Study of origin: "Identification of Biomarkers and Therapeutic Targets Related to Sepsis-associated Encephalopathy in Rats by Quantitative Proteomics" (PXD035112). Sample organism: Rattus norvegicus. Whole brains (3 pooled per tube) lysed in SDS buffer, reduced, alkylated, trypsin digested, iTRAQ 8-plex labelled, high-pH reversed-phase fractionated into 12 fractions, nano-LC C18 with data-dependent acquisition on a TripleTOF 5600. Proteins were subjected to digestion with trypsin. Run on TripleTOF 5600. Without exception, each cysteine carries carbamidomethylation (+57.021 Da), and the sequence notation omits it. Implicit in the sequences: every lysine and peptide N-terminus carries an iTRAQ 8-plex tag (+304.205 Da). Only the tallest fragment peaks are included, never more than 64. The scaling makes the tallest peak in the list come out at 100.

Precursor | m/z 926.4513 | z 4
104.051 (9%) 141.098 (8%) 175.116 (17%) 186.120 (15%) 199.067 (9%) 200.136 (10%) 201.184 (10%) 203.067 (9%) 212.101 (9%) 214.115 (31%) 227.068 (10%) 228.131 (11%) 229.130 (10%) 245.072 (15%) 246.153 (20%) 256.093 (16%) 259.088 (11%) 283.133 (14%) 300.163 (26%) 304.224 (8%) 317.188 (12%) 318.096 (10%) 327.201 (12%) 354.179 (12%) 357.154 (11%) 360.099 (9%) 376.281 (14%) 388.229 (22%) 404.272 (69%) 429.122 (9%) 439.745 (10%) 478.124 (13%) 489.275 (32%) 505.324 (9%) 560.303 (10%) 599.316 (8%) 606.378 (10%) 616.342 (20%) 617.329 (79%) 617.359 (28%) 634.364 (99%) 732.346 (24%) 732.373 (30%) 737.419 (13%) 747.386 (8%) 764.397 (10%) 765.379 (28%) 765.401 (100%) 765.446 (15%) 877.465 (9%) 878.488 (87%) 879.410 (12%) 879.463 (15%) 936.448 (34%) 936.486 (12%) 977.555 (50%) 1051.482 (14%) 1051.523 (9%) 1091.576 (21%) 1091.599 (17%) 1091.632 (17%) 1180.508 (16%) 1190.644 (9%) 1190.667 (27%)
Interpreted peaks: [(104.051, "imm(M)"), (175.116, "y(1)+"), (186.120, "int. VN-CO"), (200.136, "int. LN-CO"), (214.115, "int. VN"), (228.131, "int. LN"), (229.130, "y(2)-NH3+"), (246.153, "y(2)+"), (259.088, "int. EE"), (300.163, "y(3)-NH3+"), (317.188, "y(3)+"), (327.201, "int. LVN"), (360.099, "int. DDE"), (376.281, "a(1)+"), (388.229, "y(4)+"), (404.272, "b(1)+"), (489.275, "y(5)+"), (505.324, "b(2)+"), (560.303, "y(6)+"), (599.316, "y(7)-H2O+"), (606.378, "a(3)+"), (617.329, "y(7)+"), (634.364, "b(3)+"), (732.373, "y(8)+"), (747.386, "b(4)-H2O+"), (765.401, "b(4)+"), (878.488, "b(5)+"), (879.410, "y(9)+"), (936.448, "y(10)+"), (977.555, "b(6)+"), (1051.482, "y(11)+"), (1091.599, "b(7)+"), (1180.508, "y(12)+"), (1190.667, "b(8)+")]
Peptide: VTEMLVNVLNICSDDELGSEEDGFDGATAAAR, high
Calculated monoisotopic mass: 3701.7343 Da; Mass error: +11.3 ppm; Intensity explained: 70%; Bond coverage: 20 of 31; Protein: Protein phosphatase 3 catalytic subunit alpha (Ppp3ca, P63329); Residues: 361-392